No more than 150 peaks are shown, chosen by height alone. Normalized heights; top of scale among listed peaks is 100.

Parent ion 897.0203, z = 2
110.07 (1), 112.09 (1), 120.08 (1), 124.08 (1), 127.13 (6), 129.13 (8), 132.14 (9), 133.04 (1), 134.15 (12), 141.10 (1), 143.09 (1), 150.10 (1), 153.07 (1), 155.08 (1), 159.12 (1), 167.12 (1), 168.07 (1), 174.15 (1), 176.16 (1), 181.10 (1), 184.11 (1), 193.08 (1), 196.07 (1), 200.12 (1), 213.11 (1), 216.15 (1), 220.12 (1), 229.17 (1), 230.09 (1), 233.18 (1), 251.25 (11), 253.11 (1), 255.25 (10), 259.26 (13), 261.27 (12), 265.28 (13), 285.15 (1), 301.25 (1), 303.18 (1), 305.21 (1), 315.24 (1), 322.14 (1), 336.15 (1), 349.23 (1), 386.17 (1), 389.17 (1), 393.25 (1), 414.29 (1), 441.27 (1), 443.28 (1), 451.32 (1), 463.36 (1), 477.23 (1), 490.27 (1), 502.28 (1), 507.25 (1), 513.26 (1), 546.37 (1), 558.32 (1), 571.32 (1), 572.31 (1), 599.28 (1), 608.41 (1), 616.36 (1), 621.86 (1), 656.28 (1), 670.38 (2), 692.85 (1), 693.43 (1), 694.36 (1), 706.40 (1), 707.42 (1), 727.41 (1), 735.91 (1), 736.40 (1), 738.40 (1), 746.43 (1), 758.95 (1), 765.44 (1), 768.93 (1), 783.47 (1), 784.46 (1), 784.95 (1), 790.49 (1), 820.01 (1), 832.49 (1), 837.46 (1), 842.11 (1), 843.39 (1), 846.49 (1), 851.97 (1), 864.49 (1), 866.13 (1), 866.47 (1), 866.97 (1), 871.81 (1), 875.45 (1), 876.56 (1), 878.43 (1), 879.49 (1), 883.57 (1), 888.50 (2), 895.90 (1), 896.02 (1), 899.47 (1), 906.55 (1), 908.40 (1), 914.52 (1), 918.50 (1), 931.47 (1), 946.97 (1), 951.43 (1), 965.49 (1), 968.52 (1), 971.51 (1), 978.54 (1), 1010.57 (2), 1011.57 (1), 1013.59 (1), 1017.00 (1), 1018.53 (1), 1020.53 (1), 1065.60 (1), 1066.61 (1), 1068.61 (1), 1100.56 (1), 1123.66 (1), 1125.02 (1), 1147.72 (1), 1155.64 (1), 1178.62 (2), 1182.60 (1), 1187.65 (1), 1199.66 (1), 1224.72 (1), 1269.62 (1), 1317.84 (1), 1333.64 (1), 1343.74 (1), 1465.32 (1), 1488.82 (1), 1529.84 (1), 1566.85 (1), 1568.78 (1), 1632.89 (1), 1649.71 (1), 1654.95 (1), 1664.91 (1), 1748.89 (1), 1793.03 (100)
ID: (+304.21)-HEVLPANLIQAQR (prob. 60%); another sequence or form (prob. 40%)
Observed mass: 1792.026 Da
Fragment annotation: 303.18 -> y2 | 502.28 -> y4 | 1010.57 -> y9 | 1123.66 -> y10 | 571.32 -> b2 | 670.38 -> b3 | 783.47 -> b4 | 1065.60 -> b7 | 765.44 -> b4-H2O | 888.50 -> p-NH3²⁺ | 1793.03 -> p | 110.07 -> imm. H | 112.09 -> imm. R-NH3 | 305.21 -> cleaved tag | 127.13 -> tag reporter | 129.13 -> tag reporter | 132.14 -> tag reporter | 134.15 -> tag reporter | 1011.57 -> y9 13C

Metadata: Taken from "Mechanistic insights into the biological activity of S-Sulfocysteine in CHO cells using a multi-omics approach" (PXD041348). Species: Cricetulus griseus. The study examines how S-sulfocysteine, a cysteine derivative used in feeds, is taken up and metabolized by antibody-producing CHO-K1 GS cells during a fed-batch process. Cells fed cysteine or S-sulfocysteine were sampled over culture days for metabolomics and TMT-based proteomics. These runs are high-pH fractions of one TMT-multiplexed day-10 proteome sample. Recorded for this sample: run type: fraction series; strain: CHO-K1 GS; material: cells; extract: tryptic peptides, high pH reversed-phase fraction; fraction: fraction 3. enzyme=trypsin. Spectra from timsTOF Pro.